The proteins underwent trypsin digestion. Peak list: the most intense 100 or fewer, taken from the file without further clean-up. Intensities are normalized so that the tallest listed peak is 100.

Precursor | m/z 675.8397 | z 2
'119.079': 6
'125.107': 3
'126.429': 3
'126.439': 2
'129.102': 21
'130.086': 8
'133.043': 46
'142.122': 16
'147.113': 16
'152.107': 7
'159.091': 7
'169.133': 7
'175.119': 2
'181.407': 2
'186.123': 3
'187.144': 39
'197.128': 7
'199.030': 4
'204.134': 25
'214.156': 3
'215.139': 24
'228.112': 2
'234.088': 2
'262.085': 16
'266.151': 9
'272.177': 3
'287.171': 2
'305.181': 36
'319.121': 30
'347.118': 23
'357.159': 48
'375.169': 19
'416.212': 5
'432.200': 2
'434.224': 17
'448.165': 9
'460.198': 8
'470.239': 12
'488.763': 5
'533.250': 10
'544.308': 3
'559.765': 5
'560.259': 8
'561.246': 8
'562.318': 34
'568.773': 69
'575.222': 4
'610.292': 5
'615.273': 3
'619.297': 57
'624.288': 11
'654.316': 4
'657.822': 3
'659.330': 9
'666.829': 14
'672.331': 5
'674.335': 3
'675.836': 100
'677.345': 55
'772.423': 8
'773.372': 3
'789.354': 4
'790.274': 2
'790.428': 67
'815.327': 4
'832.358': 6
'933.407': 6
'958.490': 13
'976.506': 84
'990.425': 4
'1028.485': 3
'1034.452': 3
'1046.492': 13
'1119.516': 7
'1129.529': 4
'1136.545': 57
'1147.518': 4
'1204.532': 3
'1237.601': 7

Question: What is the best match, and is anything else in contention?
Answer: LTC[Carbamidomethyl]WIDKETGK - confident

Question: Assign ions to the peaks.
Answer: 129.102 is y1-H2O | 130.086 is y1-NH3 | 133.043 is C(cam) immonium | 147.113 is y1 | 159.091 is W immonium | 186.123 is y2-H2O | 187.144 is a2 | 197.128 is b2-H2O | 204.134 is y2 | 215.139 is b2 | 234.088 is internal TC[Carbamidomethyl]-CO | 262.085 is internal TC[Carbamidomethyl] | 287.171 is y3-H2O | 305.181 is y3 | 319.121 is internal C[Carbamidomethyl]W-CO | 347.118 is internal C[Carbamidomethyl]W | 357.159 is b3-H2O | 375.169 is b3 | 416.212 is y4-H2O | 434.224 is y4 | 448.165 is internal TC[Carbamidomethyl]W | 460.198 is internal C[Carbamidomethyl]WI | 488.763 is y8++ | 533.250 is a4 | 544.308 is y5-H2O | 559.765 is y9-H2O++ | 560.259 is y9-NH3++ | 561.246 is b4 | 562.318 is y5 | 568.773 is y9++ | 610.292 is y10-H2O++ | 619.297 is y10++ | 659.330 is y6-H2O | 666.829 is precursor-H2O++ | 675.836 is precursor++ | 772.423 is y7-H2O | 789.354 is b6 | 790.428 is y7 | 958.490 is y8-H2O | 976.506 is y8 | 1028.485 is b8-H2O | 1046.492 is b8 | 1119.516 is y9-NH3 | 1129.529 is b9-H2O | 1136.545 is y9

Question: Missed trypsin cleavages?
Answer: 1 found, after K7.

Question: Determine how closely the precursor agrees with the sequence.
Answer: Calc. m/z 675.8397, error -0.1 ppm.

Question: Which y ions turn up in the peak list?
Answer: y1, y2, y3, y4, y5, y7, y8, y9 and y10.

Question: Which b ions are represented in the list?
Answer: b2, b3, b4, b6 and b8.